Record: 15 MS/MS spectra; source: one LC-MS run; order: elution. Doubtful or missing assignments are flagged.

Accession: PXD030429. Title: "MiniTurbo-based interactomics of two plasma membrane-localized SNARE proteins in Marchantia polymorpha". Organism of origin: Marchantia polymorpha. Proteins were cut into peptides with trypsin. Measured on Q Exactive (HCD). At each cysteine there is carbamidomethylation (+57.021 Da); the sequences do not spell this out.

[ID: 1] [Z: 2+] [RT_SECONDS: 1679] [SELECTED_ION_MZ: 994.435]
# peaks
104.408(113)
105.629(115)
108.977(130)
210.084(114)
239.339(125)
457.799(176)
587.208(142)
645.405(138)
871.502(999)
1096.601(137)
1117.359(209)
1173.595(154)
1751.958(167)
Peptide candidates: {"DGGGGGGEGGDGEDPEQTKLR": "60%", "other": "40%"}
Explained peaks:
* 645.405 = y5
* 871.502 = y7
* 587.208 = b8
* 1117.359 = b14

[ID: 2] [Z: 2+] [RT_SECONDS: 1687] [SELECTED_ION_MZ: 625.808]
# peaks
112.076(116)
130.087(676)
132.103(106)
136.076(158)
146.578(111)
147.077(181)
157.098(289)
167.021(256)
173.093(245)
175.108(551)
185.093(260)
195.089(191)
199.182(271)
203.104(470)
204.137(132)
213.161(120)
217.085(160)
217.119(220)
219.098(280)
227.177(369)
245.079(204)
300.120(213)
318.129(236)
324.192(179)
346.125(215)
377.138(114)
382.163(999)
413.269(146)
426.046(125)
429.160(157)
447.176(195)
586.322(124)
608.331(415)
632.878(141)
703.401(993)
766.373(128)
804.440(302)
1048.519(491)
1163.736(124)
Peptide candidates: {"TTDETPSTTLGK": "90%"}
PTMs: none | Theoretical neutral mass: 1249.6038 Da | Intensity explained: 49% | Bonds covered: 5 of 11 | Organism: Marchantia polymorpha | Stretches of unproven order: P6-L10, G11-K12
Explained peaks:
* 204.137 = y2
* 703.401 = y7
* 804.440 = y8
* 1048.519 = y10
* 203.104 = b2
* 318.129 = b3
* 447.176 = b4
* 130.087 = y1-NH3
* 185.093 = b2-H2O
* 300.120 = b3-H2O
* 429.160 = b4-H2O
* 175.108 = a2
* 217.085 = internal TD
* 245.079 = internal DE
* 346.125 = internal TDE

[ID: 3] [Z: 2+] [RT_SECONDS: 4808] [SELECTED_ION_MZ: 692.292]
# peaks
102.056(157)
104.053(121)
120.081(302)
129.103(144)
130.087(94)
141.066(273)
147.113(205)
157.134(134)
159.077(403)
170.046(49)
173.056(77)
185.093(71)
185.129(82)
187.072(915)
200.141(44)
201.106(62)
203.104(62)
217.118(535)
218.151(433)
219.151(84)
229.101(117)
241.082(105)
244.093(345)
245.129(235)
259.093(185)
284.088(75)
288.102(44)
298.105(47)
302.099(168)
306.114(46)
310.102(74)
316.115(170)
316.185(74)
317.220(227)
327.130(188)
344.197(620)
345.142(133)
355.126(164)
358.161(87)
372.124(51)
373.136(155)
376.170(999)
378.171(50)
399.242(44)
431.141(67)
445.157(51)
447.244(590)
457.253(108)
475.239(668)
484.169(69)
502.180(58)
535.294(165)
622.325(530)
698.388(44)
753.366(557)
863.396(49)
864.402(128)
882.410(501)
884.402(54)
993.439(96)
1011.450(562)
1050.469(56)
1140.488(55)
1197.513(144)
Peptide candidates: {"ADGEEEMSSMVAK": "99%"}
PTMs: none | Theoretical neutral mass: 1382.5694 Da | Intensity explained: 56% | Bonds covered: 10 of 12 | Stretches of unproven order: A1-D2, S9-M10
Explained peaks:
* 147.113 = y1
* 218.151 = y2
* 317.220 = y3
* 535.294 = y5
* 622.325 = y6
* 753.366 = y7
* 882.410 = y8
* 1011.450 = y9
* 1140.488 = y10
* 1197.513 = y11
* 187.072 = b2
* 244.093 = b3
* 373.136 = b4
* 502.180 = b5
* 129.103 = y1-H2O
* 130.087 = y1-NH3
* 200.141 = y2-H2O
* 864.402 = y8-H2O
* 993.439 = y9-H2O
* 355.126 = b4-H2O
* 484.169 = b5-H2O
* 159.077 = a2
* 345.142 = a4
* 173.056 = internal DG
* 241.082 = internal EE-H2O
* 259.093 = internal EE
* 284.088 = internal DGE-H2O
* 288.102 = internal MSS-H2O
* 298.105 = internal GEE-H2O
* 302.099 = internal DGE
* 306.114 = internal MSS
* 316.115 = internal GEE
* 431.141 = internal DGEE
* 445.157 = internal GEEE
* 102.056 = imm. E
* 104.053 = imm. M

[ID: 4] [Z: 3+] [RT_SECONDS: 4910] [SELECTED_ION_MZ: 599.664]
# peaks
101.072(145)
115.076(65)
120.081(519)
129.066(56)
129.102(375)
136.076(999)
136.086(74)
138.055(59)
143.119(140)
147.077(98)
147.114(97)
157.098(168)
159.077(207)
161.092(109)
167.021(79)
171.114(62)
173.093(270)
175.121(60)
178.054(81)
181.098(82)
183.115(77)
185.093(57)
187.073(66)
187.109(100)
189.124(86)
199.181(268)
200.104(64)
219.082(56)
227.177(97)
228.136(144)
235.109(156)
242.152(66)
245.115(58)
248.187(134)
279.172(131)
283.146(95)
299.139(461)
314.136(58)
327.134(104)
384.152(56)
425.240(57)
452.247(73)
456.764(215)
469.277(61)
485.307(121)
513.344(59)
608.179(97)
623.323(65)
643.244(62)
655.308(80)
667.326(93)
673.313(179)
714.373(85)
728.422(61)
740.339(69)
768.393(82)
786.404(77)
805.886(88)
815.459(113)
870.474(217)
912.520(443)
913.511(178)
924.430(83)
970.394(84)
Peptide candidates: {"VGEATSGAIVPSQSPAVVK": "90%"}
PTMs: none | Theoretical neutral mass: 1795.9680 Da | Intensity explained: 24% | Bonds covered: 7 of 18 | Stretches of unproven order: V1-G2, E3-A8, S12-S14, P15-V18
Explained peaks:
* 147.114 = y1
* 513.344 = y5
* 815.459 = y8
* 912.520 = y9
* 456.764 = y9++
* 157.098 = b2
* 673.313 = b8
* 786.404 = b9
* 655.308 = b8-H2O
* 768.393 = b9-H2O
* 129.102 = a2
* 242.152 = internal GAI
* 101.072 = imm. Q

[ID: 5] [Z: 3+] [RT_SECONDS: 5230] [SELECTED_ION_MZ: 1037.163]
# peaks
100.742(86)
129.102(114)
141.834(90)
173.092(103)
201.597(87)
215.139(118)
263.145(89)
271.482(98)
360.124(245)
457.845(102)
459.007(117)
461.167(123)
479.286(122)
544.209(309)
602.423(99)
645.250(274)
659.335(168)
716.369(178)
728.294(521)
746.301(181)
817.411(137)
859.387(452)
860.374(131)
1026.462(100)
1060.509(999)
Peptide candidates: {"[+42.0106]-MDATTTTLLPPTSSSSLASEASTTGGAETGPK": "60%", "other": "40%"}
Explained peaks:
* 659.335 = y7
* 716.369 = y8
* 817.411 = y9
* 1060.509 = y23++
* 360.124 = b3
* 461.167 = b4
* 129.102 = y1-H2O
* 544.209 = b5-H2O
* 645.250 = b6-H2O
* 746.301 = b7-H2O
* 859.387 = b8-H2O
* 173.092 = internal AT
* 215.139 = internal TL

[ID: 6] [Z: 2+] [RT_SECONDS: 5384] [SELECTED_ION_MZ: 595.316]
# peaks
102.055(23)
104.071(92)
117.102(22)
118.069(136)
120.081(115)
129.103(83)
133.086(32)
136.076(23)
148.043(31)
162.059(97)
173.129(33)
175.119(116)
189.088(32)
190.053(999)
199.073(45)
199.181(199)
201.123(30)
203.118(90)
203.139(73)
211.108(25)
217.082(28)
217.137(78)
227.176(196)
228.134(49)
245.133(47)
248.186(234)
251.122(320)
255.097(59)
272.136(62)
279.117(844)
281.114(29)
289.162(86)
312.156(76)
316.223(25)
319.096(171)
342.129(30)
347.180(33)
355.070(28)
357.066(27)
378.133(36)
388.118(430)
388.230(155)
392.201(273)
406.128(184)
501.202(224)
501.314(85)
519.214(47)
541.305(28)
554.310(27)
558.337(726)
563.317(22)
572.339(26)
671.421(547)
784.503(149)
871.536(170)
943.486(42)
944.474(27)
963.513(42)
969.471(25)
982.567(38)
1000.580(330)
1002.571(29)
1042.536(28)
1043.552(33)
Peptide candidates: {"[+42.0106]-M[+15.9949]ESLIGLVNR": "99%"}
PTMs: acetylation on the N-terminus and oxidation on M1 | Theoretical neutral mass: 1188.6173 Da | Intensity explained: 64% | Bonds covered: 9 of 9 | Stretches of unproven order: none
Explained peaks:
* 175.119 = y1
* 289.162 = y2
* 388.230 = y3
* 501.314 = y4
* 558.337 = y5
* 671.421 = y6
* 784.503 = y7
* 871.536 = y8
* 1000.580 = y9
* 190.053 = b1
* 319.096 = b2
* 406.128 = b3
* 519.214 = b4
* 272.136 = y2-NH3
* 541.305 = y5-NH3
* 982.567 = y9-H2O
* 255.097 = b2-CH4SO
* 342.129 = b3-CH4SO
* 388.118 = b3-H2O
* 501.202 = b4-H2O
* 162.059 = a1
* 378.133 = a3
* 563.317 = p-CH4SO++
* 173.129 = internal SL-CO
* 189.088 = internal ES-CO
* 199.073 = internal ES-H2O
* 199.181 = internal LI-CO
* 201.123 = internal SL
* 217.082 = internal ES
* 227.176 = internal LI
* 102.055 = imm. E

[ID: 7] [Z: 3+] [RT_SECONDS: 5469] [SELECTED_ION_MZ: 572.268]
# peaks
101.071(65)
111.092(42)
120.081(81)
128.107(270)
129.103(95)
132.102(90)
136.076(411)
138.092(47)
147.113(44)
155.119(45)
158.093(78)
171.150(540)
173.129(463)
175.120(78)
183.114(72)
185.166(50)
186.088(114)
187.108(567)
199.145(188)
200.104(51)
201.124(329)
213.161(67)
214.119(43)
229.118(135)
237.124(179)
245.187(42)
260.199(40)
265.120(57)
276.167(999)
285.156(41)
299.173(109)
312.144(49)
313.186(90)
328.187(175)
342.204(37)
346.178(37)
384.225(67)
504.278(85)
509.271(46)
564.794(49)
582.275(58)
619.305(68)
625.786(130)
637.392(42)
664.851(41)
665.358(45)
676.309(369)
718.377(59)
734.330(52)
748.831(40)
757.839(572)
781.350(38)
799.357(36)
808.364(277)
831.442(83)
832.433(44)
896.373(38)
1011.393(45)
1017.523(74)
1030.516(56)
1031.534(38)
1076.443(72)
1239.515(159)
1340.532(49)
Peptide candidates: {"VTYTSSRADDDLDTR": "99%"}
PTMs: none | Theoretical neutral mass: 1713.7806 Da | Intensity explained: 53% | Bonds covered: 10 of 14 | Organism: Marchantia polymorpha | Stretches of unproven order: S6-D9, L12-D13
Explained peaks:
* 175.120 = y1
* 276.167 = y2
* 504.278 = y4
* 619.305 = y5
* 734.330 = y6
* 582.275 = y10++
* 625.786 = y11++
* 676.309 = y12++
* 757.839 = y13++
* 808.364 = y14++
* 201.124 = b2
* 158.093 = y1-NH3
* 748.831 = y13-H2O++
* 799.357 = y14-H2O++
* 183.114 = b2-H2O
* 346.178 = b3-H2O
* 173.129 = a2
* 229.118 = internal DL
* 237.124 = internal TY-CO
* 265.120 = internal TY
* 136.076 = imm. Y

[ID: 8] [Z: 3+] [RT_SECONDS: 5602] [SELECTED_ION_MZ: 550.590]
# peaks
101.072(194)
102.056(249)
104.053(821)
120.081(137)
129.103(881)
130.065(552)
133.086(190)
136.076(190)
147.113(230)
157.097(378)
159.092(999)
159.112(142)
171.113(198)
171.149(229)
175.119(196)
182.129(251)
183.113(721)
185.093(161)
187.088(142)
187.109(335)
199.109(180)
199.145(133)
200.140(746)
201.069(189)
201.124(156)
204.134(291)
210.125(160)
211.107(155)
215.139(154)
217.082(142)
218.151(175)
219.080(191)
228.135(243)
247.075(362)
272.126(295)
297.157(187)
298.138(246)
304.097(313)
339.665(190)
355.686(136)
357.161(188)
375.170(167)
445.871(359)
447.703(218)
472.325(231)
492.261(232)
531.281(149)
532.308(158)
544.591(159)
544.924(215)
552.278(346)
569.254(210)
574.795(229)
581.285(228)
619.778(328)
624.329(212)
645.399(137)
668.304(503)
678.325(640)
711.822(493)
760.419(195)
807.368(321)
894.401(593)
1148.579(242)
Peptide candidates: {"QVSPTGWSEGECKGK": "99%"}
PTMs: only the fixed ones | Theoretical neutral mass: 1648.7515 Da | Intensity explained: 58% | Bonds covered: 10 of 14 | Stretches of unproven order: Q1-V2, G6-W7, G10-E11, C12-K13
Explained peaks:
* 147.113 = y1
* 204.134 = y2
* 492.261 = y4
* 678.325 = y6
* 339.665 = y6++
* 807.368 = y7
* 894.401 = y8
* 447.703 = y8++
* 569.254 = y10++
* 619.778 = y11++
* 668.304 = y12++
* 445.871 = y12+++
* 711.822 = y13++
* 228.135 = b2
* 129.103 = y1-H2O
* 187.109 = y2-NH3
* 210.125 = b2-H2O
* 211.107 = b2-NH3
* 297.157 = b3-H2O
* 298.138 = b3-NH3
* 552.278 = b6-H2O
* 101.072 = a1
* 200.140 = a2
* 544.591 = p-H2O+++
* 157.097 = internal SP-CO
* 171.113 = internal PT-CO
* 185.093 = internal SP
* 199.109 = internal PT
* 217.082 = internal SE
* 102.056 = imm. E
* 159.092 = imm. W
* 544.924 = p-H2O+++ iso1

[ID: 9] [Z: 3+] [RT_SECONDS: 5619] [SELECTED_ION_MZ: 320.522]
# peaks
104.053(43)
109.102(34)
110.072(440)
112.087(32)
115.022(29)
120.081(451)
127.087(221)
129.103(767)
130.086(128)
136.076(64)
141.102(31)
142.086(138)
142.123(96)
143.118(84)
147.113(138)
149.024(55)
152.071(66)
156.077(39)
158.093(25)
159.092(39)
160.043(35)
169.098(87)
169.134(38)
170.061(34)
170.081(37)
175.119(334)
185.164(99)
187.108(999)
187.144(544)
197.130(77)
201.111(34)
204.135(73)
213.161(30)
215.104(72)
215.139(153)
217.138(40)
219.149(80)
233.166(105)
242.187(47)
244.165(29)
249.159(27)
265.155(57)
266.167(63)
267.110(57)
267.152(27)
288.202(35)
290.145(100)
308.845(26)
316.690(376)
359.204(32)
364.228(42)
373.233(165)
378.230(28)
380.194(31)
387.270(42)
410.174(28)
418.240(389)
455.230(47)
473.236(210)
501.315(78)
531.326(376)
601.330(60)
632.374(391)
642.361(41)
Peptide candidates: {"DVITIKDR": "99%"}
PTMs: none | Theoretical neutral mass: 958.5447 Da | Intensity explained: 40% | Bonds covered: 6 of 7 | Organism: Marchantia polymorpha | Stretches of unproven order: D1-V2
Explained peaks:
* 175.119 = y1
* 290.145 = y2
* 418.240 = y3
* 531.326 = y4
* 266.167 = y4++
* 632.374 = y5
* 316.690 = y5++
* 373.233 = y6++
* 249.159 = y6+++
* 215.104 = b2
* 158.093 = y1-NH3
* 201.111 = y3-NH3++
* 364.228 = y6-H2O++
* 187.108 = a2
* 112.087 = imm. R-NH3

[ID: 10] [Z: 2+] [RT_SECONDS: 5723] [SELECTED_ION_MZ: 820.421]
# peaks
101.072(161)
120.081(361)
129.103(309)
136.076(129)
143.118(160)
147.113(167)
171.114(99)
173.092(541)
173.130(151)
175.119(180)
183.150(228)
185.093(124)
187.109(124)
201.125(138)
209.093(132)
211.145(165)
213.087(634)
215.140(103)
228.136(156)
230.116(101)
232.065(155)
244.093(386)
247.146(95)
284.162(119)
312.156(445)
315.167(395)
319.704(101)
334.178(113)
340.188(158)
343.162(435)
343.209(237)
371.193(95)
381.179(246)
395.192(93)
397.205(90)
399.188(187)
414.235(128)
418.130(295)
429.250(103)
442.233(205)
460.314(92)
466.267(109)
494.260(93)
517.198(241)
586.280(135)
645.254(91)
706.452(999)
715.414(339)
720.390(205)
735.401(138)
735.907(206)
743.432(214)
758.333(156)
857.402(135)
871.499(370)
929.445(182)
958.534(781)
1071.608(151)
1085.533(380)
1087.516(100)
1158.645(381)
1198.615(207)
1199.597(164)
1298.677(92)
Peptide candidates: {"AGDVVLGVDGYQFTAK": "90%"}
PTMs: none | Theoretical neutral mass: 1638.8253 Da | Intensity explained: 27% | Bonds covered: 7 of 15 | Organism: Marchantia polymorpha | Stretches of unproven order: A1-D3, G7-V8, D9-Q12, F13-A15
Explained peaks:
* 147.113 = y1
* 466.267 = y4
* 929.445 = y8
* 1085.533 = y10
* 1198.615 = y11
* 244.093 = b3
* 343.162 = b4
* 442.233 = b5
* 129.103 = y1-H2O
* 201.125 = y2-NH3
* 101.072 = a2
* 315.167 = a4
* 414.235 = a5
* 371.193 = internal GDVV
* 120.081 = imm. F
* 136.076 = imm. Y
Likely interfering peptide: GIPDVSISGVSATLPAR [z=2] - b2 171.114, y1 175.119, y3 343.209, y7 715.414, y9 871.499, y10 958.534, y12 1158.645

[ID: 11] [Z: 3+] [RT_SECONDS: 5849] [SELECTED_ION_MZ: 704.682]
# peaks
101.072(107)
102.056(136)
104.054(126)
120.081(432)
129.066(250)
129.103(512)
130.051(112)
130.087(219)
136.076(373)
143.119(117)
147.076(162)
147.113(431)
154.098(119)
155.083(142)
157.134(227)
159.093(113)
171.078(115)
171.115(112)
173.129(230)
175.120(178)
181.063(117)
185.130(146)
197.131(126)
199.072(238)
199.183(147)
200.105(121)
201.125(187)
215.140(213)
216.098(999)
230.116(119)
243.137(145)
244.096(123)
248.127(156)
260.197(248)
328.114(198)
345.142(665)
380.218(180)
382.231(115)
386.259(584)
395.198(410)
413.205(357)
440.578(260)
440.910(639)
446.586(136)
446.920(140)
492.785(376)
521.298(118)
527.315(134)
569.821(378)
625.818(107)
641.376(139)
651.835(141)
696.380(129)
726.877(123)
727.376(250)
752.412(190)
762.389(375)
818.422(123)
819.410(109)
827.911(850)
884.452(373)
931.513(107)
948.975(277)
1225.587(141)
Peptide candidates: {"TNEIMATQISERDEYALK": "90%"}
PTMs: none | Theoretical neutral mass: 2111.0205 Da | Intensity explained: 41% | Bonds covered: 7 of 17 | Organism: Marchantia polymorpha | Stretches of unproven order: T1-N2, T7-A16
Explained peaks:
* 147.113 = y1
* 260.197 = y2
* 726.877 = y12++
* 762.389 = y13++
* 827.911 = y14++
* 884.452 = y15++
* 948.975 = y16++
* 216.098 = b2
* 345.142 = b3
* 129.103 = y1-H2O
* 130.087 = y1-NH3
* 199.072 = b2-NH3
* 328.114 = b3-NH3
* 101.072 = imm. Q
* 102.056 = imm. E
* 104.054 = imm. M
* 136.076 = imm. Y

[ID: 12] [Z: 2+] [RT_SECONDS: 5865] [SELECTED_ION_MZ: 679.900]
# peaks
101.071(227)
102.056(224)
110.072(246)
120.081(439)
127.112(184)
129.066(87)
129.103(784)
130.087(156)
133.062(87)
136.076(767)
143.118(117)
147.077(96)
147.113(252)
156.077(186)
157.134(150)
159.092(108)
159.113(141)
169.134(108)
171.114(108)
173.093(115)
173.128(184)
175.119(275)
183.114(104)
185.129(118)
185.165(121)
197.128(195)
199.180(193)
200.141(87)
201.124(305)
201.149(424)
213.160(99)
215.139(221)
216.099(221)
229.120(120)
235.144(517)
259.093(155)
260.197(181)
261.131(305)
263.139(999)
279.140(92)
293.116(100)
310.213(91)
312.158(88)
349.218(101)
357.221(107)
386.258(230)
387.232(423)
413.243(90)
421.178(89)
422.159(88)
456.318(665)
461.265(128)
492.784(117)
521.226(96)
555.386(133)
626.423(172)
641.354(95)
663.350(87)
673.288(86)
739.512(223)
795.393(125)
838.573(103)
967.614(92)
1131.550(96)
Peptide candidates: {"VYEEVLAVPVIK": "99%"}
PTMs: none | Theoretical neutral mass: 1357.7857 Da | Intensity explained: 42% | Bonds covered: 9 of 11 | Organism: Marchantia polymorpha | Stretches of unproven order: V1-Y2, P9-V10
Explained peaks:
* 147.113 = y1
* 260.197 = y2
* 456.318 = y4
* 555.386 = y5
* 626.423 = y6
* 739.512 = y7
* 838.573 = y8
* 967.614 = y9
* 263.139 = b2
* 521.226 = b4
* 129.103 = y1-H2O
* 130.087 = y1-NH3
* 235.144 = a2
* 310.213 = internal PVI
* 422.159 = internal YEE
* 102.056 = imm. E
* 136.076 = imm. Y

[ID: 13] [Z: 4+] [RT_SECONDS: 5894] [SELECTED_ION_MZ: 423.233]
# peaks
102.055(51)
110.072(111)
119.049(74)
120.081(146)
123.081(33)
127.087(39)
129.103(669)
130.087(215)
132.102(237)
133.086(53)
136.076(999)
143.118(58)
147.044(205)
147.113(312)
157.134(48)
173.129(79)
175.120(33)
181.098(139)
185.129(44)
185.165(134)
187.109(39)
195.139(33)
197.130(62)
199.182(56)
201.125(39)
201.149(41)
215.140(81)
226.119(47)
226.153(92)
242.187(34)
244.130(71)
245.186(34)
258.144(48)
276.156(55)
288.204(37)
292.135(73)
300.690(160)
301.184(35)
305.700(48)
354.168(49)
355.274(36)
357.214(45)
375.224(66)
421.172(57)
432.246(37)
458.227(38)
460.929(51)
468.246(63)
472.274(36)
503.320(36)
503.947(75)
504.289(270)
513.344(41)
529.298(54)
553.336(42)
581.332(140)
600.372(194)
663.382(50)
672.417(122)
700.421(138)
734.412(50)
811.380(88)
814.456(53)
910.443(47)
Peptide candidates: {"YQELVDKDVPKVEK": "99%"}
PTMs: none | Theoretical neutral mass: 1688.8985 Da | Intensity explained: 45% | Bonds covered: 7 of 13 | Stretches of unproven order: Y1-E3, L4-V5, D6-V9
Explained peaks:
* 147.113 = y1
* 276.156 = y2
* 375.224 = y3
* 503.320 = y4
* 600.372 = y5
* 300.690 = y5++
* 529.298 = y9++
* 421.172 = b3
* 129.103 = y1-H2O
* 130.087 = y1-NH3
* 258.144 = y2-H2O
* 357.214 = y3-H2O
* 458.227 = internal VDKD
* 102.055 = imm. E
* 136.076 = imm. Y

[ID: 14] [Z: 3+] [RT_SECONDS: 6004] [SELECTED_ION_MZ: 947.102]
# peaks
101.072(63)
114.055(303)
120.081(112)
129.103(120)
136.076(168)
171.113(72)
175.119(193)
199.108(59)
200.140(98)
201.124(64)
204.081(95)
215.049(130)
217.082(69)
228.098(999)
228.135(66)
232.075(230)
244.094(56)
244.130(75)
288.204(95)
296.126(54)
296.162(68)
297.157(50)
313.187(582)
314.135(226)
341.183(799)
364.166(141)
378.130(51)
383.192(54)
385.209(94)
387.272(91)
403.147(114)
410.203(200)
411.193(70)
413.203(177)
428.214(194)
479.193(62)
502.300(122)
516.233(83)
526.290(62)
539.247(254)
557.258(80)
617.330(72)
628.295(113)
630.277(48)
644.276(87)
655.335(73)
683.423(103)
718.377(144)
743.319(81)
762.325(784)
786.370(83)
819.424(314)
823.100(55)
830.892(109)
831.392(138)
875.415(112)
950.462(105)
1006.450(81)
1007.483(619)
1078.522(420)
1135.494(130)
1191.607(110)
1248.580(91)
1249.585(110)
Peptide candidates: {"[+42.0106]-ANISEADIFDDATDQLAGMTTDDVLR": "99%"}
PTMs: acetylation on the N-terminus | Theoretical neutral mass: 2838.2865 Da | Intensity explained: 62% | Bonds covered: 18 of 25 | Organism: Marchantia polymorpha | Stretches of unproven order: I8-Q15
Explained peaks:
* 175.119 = y1
* 288.204 = y2
* 387.272 = y3
* 502.300 = y4
* 617.330 = y5
* 718.377 = y6
* 819.424 = y7
* 950.462 = y8
* 1007.483 = y9
* 1078.522 = y10
* 1191.607 = y11
* 114.055 = b1
* 228.098 = b2
* 341.183 = b3
* 428.214 = b4
* 557.258 = b5
* 628.295 = b6
* 743.319 = b7
* 410.203 = b4-H2O
* 411.193 = b4-NH3
* 539.247 = b5-H2O
* 313.187 = a3
* 200.140 = internal NI-CO
* 201.124 = internal IS
* 217.082 = internal SE
* 228.135 = internal NI
* 244.094 = internal DQ
* 378.130 = internal FDD
* 403.147 = internal SEAD
* 101.072 = imm. Q
* 120.081 = imm. F

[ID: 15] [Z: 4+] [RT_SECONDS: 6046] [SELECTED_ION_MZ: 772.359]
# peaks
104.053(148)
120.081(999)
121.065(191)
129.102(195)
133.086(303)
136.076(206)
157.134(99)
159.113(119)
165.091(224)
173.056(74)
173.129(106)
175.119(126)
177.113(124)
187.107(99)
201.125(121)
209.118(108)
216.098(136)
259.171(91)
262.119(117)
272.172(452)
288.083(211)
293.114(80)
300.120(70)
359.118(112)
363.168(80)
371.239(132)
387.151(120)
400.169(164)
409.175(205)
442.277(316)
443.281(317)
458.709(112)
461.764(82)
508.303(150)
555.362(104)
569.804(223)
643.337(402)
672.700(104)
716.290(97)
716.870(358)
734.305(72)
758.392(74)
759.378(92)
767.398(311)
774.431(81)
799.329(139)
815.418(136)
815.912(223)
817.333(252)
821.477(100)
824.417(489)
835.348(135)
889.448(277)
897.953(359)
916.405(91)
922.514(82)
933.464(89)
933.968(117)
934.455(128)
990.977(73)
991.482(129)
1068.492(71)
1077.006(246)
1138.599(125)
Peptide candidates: {"MPSDTTTTVGDDAFNTFFSETGAGKHVPR": "99%"}
PTMs: none | Theoretical neutral mass: 3085.4087 Da | Intensity explained: 68% | Bonds covered: 17 of 28 | Stretches of unproven order: M1-T7, G10-D11, S19-E20, G22-K25
Explained peaks:
* 175.119 = y1
* 272.172 = y2
* 371.239 = y3
* 508.303 = y4
* 821.477 = y8
* 922.514 = y9
* 461.764 = y9++
* 1138.599 = y11
* 569.804 = y11++
* 643.337 = y12++
* 716.870 = y13++
* 767.398 = y14++
* 824.417 = y15++
* 897.953 = y16++
* 933.464 = y17++
* 990.977 = y18++
* 1077.006 = y20++
* 734.305 = b7
* 835.348 = b8
* 758.392 = y14-H2O++
* 815.418 = y15-H2O++
* 815.912 = y15-NH3++
* 889.448 = y16-NH3++
* 1068.492 = y20-NH3++
* 716.290 = b7-H2O
* 817.333 = b8-H2O
* 916.405 = b9-H2O
* 173.056 = internal GD
* 173.129 = internal TV-CO
* 201.125 = internal TV
* 216.098 = internal NT
* 262.119 = internal FN
* 288.083 = internal GDD
* 300.120 = internal PSD
* 359.118 = internal GDDA
* 363.168 = internal FNT
* 387.151 = internal VGDD
* 104.053 = imm. M
* 120.081 = imm. F
* 933.968 = y17++ iso1
* 991.482 = y18++ iso1